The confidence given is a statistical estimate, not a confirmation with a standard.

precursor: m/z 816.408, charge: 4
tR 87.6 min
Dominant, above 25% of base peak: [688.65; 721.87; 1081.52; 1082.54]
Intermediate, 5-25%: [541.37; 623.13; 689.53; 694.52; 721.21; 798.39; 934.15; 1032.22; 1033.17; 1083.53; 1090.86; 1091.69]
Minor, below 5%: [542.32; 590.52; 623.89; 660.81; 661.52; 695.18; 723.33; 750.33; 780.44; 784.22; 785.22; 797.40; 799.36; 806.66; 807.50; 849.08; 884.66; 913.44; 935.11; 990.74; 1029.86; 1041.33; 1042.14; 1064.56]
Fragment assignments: y6+ = 750.33, y7+ = 913.44, y9+ = 1081.52, y9++ = 541.37, b15++ = 849.08, b16++ = 884.66, b17++ = 934.15, b18++ = 990.74, b20++ = 1090.86, y9-NH3+ = 1064.56, b19-H2O++ = 1032.22, y9+ isotope = 1082.54
Call: M[Oxidation]KETAEAYLGEKVTEAVITVPAYFNDAQR isolated at M+2
Probability: 90%
Mods: oxidation on M1
Elemental formula: C144H226N36O48S
Bond coverage: 7 of 28
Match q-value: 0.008
Protein match: Chaperone protein DnaK (dnaK, P0C922)
Taxon: Borreliella burgdorferi
Neutral mass: 3261.603 Da (M+2 peak)
Order taken from the database: M1-E15, T19-V20, P21-A22, F24-R29

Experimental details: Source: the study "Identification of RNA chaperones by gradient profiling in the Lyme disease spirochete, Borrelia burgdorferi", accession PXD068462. Sample origin: Borreliella burgdorferi. The enzyme used for digestion was trypsin. The fragmentation method was CID, and the measurements were made on LTQ Orbitrap Velos. MS2 resolution: low (0.5 m/z tolerance).